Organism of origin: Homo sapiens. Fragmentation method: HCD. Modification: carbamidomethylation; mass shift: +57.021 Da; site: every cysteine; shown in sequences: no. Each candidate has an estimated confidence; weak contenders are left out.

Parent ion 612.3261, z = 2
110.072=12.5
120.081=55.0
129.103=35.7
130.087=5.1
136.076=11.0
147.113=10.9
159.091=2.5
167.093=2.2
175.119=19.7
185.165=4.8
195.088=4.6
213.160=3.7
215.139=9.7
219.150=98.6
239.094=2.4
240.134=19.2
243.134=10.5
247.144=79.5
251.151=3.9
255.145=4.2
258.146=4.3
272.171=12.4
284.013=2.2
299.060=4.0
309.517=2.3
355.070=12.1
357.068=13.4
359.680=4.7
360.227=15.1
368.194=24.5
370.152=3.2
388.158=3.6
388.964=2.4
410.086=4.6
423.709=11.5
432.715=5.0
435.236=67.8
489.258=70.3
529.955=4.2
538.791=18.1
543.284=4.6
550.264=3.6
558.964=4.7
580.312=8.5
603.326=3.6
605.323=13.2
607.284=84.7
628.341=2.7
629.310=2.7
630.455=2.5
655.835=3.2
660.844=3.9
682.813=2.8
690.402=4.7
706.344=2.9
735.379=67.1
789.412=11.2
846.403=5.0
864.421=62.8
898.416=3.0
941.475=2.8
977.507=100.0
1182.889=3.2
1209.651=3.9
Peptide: FVLEKGDYPR, firm
PTMs: none | Error: +2.5 ppm | Matched intensity: 82% | Bonds covered: 9 of 9 | From protein: Beta-crystallin B3 (CRYBB3, P26998) | Residues whose order the peaks leave open: none
Peaks accounted for:
110.072=12.5 (unassigned)
120.081=55.0 (Imm-F)
129.103=35.7 (unassigned)
130.087=5.1 (unassigned)
136.076=11.0 (Imm-Y)
147.113=10.9 (unassigned)
159.091=2.5 (unassigned)
167.093=2.2 (unassigned)
175.119=19.7 (y1)
185.165=4.8 (internal VL-CO)
195.088=4.6 (unassigned)
213.160=3.7 (internal VL)
215.139=9.7 (internal LE-CO)
219.150=98.6 (a2)
239.094=2.4 (unassigned)
240.134=19.2 (internal EK-H2O)
243.134=10.5 (internal LE)
247.144=79.5 (b2)
251.151=3.9 (unassigned)
255.145=4.2 (y2-NH3)
258.146=4.3 (internal EK)
272.171=12.4 (y2)
284.013=2.2 (unassigned)
299.060=4.0 (unassigned)
309.517=2.3 (unassigned)
355.070=12.1 (unassigned)
357.068=13.4 (unassigned)
359.680=4.7 (y6-NH3++)
360.227=15.1 (b3)
368.194=24.5 (y6++)
370.152=3.2 (unassigned)
388.158=3.6 (unassigned)
388.964=2.4 (unassigned)
410.086=4.6 (unassigned)
423.709=11.5 (y7-H2O++)
432.715=5.0 (y7++)
435.236=67.8 (y3)
489.258=70.3 (y8++)
529.955=4.2 (unassigned)
538.791=18.1 (y9++)
543.284=4.6 (unassigned)
550.264=3.6 (y4)
558.964=4.7 (unassigned)
580.312=8.5 (unassigned)
603.326=3.6 (parent-H2O++)
605.323=13.2 (unassigned)
607.284=84.7 (y5)
628.341=2.7 (unassigned)
629.310=2.7 (unassigned)
630.455=2.5 (unassigned)
655.835=3.2 (unassigned)
660.844=3.9 (unassigned)
682.813=2.8 (unassigned)
690.402=4.7 (unassigned)
706.344=2.9 (unassigned)
735.379=67.1 (y6)
789.412=11.2 (b7)
846.403=5.0 (y7-H2O)
864.421=62.8 (y7)
898.416=3.0 (unassigned)
941.475=2.8 (unassigned)
977.507=100.0 (y8)
1182.889=3.2 (unassigned)
1209.651=3.9 (unassigned)